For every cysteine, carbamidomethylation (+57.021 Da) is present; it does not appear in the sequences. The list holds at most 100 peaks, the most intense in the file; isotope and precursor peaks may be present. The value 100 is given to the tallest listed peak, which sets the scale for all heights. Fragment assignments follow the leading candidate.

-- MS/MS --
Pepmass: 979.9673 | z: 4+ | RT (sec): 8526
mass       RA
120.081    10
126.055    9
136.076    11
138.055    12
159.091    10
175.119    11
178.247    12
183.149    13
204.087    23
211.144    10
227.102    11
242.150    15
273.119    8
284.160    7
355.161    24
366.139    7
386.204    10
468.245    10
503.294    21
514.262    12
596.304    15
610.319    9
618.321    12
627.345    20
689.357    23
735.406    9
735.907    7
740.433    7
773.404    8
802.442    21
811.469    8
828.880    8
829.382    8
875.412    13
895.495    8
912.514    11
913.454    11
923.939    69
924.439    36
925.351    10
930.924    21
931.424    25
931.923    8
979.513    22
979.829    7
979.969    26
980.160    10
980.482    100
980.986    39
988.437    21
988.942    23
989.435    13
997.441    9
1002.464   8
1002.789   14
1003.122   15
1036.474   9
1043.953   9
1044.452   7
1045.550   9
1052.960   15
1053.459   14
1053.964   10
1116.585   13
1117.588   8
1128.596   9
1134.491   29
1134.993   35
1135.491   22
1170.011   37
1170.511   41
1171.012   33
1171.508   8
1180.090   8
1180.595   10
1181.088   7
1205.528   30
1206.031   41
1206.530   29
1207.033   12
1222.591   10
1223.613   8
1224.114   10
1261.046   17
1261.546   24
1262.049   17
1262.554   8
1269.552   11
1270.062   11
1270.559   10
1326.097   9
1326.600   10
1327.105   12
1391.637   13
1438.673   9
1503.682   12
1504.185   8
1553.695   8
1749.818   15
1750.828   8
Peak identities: 120.08 is imm(F), 136.08 is imm(Y), 159.09 is imm(W), 175.12 is y1, 227.10 is internal PE, 242.15 is b2, 273.12 is internal NSA, 355.16 is internal PEQ, 386.20 is internal NSAI, 468.25 is internal PEQL, 503.29 is y4, 514.26 is b5, 596.30 is internal PEQLQ, 610.32 is b6-NH3, 618.32 is y5, 627.35 is b6, 689.36 is y6, 740.43 is b7, 802.44 is y7, 811.47 is b8, 828.88 is y14(2+), 829.38 is y14(2+) M+1, 895.50 is b9-NH3, 912.51 is b9, 930.92 is y16(2+), 931.42 is y16(2+) M+1, 931.92 is y16(2+) M+2, 979.97 is precursor(4+), 988.44 is y17(2+), 988.94 is y17(2+) M+1, 989.44 is y17(2+) M+2, 1043.95 is y18-H2O(2+), 1044.45 is y18-H2O(2+) M+1, 1045.55 is y9, 1052.96 is y18(2+), 1053.46 is y18(2+) M+1, 1053.96 is y18(2+) M+2, 1116.59 is y10, 1117.59 is y10 M+1, 1134.49 is y19(2+), 1134.99 is y19(2+) M+1, 1135.49 is y19(2+) M+2, 1170.01 is y20(2+), 1170.51 is y20(2+) M+1, 1171.01 is y20(2+) M+2, 1171.51 is y20(2+) M+3, 1205.53 is y21(2+), 1206.03 is y21(2+) M+1, 1206.53 is y21(2+) M+2, 1207.03 is y21(2+) M+3, 1261.05 is y22-NH3(2+), 1261.55 is y22-NH3(2+) M+1, 1262.05 is y22-NH3(2+) M+2, 1262.55 is y22-NH3(2+) M+3, 1269.55 is y22(2+), 1270.06 is y22(2+) M+1, 1270.56 is y22(2+) M+2, 1326.10 is y23(2+), 1326.60 is y23(2+) M+1, 1327.11 is y23(2+) M+2, 1391.64 is y12, 1553.70 is y27(2+)
Top candidate: LQNSAIIATPEQLQAAYEDGFHQCDAGWLADQTVR (near certain, 99%)
Modified residues: only the fixed ones
Chemical formula: C170H258N48O57S
Precursor error: -2.2 ppm
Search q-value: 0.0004
Protein match: Aggrecan core protein (ACAN, P16112)
Position in protein: 176-210
Species: Homo sapiens
Measured neutral mass: 3915.840 Da
Cleavage: one end was not made by the enzyme

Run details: This sample is of Homo sapiens origin. Recorded for this sample: material: intervertebral disc; extract: 4M guanidine hydrochloride extract, tryptic peptides; fraction: high pH reversed-phase fraction 2. The protein sample was treated with trypsin for digestion. How were the spectra acquired? On Orbitrap Fusion Lumos, using HCD.